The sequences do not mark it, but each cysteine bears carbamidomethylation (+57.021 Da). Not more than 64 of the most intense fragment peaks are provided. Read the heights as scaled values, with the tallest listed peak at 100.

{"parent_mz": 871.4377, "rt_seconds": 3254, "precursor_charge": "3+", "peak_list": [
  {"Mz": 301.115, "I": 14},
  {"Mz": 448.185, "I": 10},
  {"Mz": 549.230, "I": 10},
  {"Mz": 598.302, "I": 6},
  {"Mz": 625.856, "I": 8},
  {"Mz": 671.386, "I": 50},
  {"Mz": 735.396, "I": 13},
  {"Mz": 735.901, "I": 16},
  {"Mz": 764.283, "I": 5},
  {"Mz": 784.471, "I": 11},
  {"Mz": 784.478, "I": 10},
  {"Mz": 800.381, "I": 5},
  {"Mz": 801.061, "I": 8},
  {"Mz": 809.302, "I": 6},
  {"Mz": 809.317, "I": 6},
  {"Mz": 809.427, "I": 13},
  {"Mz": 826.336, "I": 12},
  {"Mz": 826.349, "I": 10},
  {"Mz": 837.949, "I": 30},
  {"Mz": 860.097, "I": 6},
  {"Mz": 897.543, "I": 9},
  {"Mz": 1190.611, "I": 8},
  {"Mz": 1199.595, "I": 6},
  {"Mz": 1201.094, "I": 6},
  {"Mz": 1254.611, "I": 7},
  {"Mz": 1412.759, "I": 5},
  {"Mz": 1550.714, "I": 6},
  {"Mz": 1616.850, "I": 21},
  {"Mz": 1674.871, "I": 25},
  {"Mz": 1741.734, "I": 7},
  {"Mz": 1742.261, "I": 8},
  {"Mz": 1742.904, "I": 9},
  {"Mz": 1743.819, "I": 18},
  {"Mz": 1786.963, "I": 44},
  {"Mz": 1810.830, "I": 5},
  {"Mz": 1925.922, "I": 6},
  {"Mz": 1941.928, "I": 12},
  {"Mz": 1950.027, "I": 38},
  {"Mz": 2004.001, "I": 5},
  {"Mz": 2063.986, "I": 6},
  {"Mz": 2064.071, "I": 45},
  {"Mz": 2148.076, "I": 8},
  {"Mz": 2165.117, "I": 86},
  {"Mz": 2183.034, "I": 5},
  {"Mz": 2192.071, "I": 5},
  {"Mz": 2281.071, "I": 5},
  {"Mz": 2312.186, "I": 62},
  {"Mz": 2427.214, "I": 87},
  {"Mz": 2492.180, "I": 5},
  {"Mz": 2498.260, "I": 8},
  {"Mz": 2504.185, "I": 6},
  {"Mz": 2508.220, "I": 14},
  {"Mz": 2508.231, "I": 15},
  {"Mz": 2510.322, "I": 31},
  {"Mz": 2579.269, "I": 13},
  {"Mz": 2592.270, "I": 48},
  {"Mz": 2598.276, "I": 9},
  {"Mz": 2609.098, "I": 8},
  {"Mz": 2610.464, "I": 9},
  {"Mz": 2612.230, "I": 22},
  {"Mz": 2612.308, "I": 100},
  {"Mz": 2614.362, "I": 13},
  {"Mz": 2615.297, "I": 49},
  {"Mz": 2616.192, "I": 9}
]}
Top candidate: NADFTNYIGFGYHNTLLPSAIQR
ID confidence: confident, 99%
Modified residues: none | Formula: C119H174N32O35 | Precursor error: +3.6 ppm | Share of listed intensity explained: 58% | Backbone bonds with an ion: 13 of 22 | Protein match: glycine dehydrogenase (aminomethyl-transferring) (gcvP, A0A3M7TGG4) | Taxon: Chryseobacterium nematophagum
Fragment matches: y6 = 671.386 | y7 = 784.471 | y8 = 897.543 | y12 = 1412.759 | y13^2 = 735.396 | y14 = 1616.850 | y16 = 1786.963 | y17 = 1950.027 | y18 = 2064.071 | y19 = 2165.117 | y20 = 2312.186 | y21 = 2427.214 | y22 = 2498.260 | b3 = 301.115 | b4 = 448.185 | b5 = 549.230 | b7 = 826.336 | b17 = 1941.928 | y19-NH3 = 2148.076 | b7-NH3 = 809.317 | b16-H2O = 1810.830 | prec = 2612.308 | y13^2 isotope = 735.901

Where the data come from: The sample derives from Chryseobacterium nematophagum. The protease used was trypsin. The experiment used timsTOF HT as its mass spectrometer.